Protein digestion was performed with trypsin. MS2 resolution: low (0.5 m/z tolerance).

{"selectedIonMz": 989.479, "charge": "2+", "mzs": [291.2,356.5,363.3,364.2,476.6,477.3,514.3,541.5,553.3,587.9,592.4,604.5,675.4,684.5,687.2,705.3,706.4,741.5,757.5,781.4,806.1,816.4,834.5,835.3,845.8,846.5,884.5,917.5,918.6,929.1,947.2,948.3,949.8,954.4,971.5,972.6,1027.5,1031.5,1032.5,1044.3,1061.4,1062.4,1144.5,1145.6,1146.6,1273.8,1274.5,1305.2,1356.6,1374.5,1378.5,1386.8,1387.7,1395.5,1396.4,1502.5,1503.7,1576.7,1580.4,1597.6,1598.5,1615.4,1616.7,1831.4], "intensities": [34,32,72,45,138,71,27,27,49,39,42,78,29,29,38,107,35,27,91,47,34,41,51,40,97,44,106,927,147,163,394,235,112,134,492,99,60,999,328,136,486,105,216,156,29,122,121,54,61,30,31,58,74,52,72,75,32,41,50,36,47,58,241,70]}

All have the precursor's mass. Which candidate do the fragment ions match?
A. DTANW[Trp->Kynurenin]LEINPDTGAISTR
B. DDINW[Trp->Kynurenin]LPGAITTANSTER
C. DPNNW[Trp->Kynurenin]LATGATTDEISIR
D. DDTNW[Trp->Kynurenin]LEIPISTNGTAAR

Select A (DTANW[Trp->Kynurenin]LEINPDTGAISTR). b and y ions matched to peaks: 18 for A, 0 for B, 3 for C and 1 for D.

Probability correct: 90%
Assigned peaks: 363.3 y3 | 476.6 y4 | 592.4 b5 | 604.5 y6 | 687.2 b6-H2O | 705.3 b6 or y7 | 816.4 b7-H2O | 834.5 b7 | 845.8 y15^2+ | 917.5 y9 | 918.6 y9 isotope | 947.2 b8 | 948.3 b8 isotope | 1031.5 y10 | 1032.5 y10 isotope | 1044.3 b9-NH3 | 1061.4 b9 | 1062.4 b9 isotope | 1144.5 y11 | 1145.6 y11 isotope | 1273.8 y12 | 1356.6 b12-H2O | 1374.5 b12 | 1386.8 y13 | 1502.5 b14 | 1503.7 b14 isotope | 1576.7 y14 | 1597.6 b15-H2O